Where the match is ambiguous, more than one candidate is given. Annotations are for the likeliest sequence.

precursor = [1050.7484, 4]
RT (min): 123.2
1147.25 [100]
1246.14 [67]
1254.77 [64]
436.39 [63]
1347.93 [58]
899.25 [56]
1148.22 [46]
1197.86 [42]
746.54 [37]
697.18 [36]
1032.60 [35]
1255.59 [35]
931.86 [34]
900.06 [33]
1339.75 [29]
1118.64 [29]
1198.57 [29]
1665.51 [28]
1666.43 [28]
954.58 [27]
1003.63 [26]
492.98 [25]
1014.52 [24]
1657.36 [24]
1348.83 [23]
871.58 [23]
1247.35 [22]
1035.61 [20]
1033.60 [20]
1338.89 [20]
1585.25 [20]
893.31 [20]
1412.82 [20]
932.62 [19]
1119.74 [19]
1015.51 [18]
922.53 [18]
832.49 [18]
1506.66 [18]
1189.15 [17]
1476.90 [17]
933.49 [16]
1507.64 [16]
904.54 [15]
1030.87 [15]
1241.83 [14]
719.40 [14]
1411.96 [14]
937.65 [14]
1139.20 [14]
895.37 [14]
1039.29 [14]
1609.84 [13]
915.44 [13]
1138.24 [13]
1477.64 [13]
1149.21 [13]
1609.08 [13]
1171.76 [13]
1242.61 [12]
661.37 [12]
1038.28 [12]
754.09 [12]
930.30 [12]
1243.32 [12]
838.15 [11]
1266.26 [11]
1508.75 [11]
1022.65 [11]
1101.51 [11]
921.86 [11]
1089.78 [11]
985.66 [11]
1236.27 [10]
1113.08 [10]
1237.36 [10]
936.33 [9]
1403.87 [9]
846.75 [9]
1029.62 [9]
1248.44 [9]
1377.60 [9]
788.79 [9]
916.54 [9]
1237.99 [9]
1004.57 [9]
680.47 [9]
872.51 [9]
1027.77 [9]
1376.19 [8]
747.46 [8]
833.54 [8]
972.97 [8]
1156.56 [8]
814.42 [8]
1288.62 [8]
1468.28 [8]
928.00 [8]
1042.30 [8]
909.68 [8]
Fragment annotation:
mz,ion
436.39,y7 2+
492.98,y8 2+ +L
1003.63,y17 2+
1118.64,y19 2+ +ET
1147.25,y20 2+ +G
1197.86,y21 2+ +T
1254.77,y22 2+ +N
1347.93,y23 2+ +W
899.25,y23 3+
1476.90,y25 2+ +EE
719.40,b6
832.49,b7 +L
1032.60,b9 +TV
1377.60,b12 +SEE
1506.66,b13 +E
754.09,b13 2+
954.58,b16 2+ +WNT
1609.08,b28 2+
1665.51,b29 2+ +L
814.42,b7-H2O
915.44,b8-H2O
1014.52,b9-H2O
1101.51,b10-H2O
697.18,y12 2+ or y18-H2O 3+
871.58,y7 or y15 2+
833.54,b7 iso1
916.54,b8-H2O iso1
1015.51,b9-H2O iso1
1033.60,b9 iso1
1507.64,b13 iso1
Proposed peptides:
- YFAHSILTVSEEEWNTGETYTC[+47.9847]VVAHEALPNRVTER (confidence 0.85)
Modifications: trioxidation on C22; Chemical formula: C183H275N49O63S; Calculated monoisotopic mass: 4198.9542 Da; Precursor mass error: +2.4 ppm; Matched intensity: 43%; Observed mass: 4198.964 Da

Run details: Biological source: Homo sapiens. The sample: method: Orbitrap Fusion Lumos, trypsin digest, CID. Protease: trypsin. Fragmentation was done with CID. Expect fragment mass errors of up to 0.5 m/z.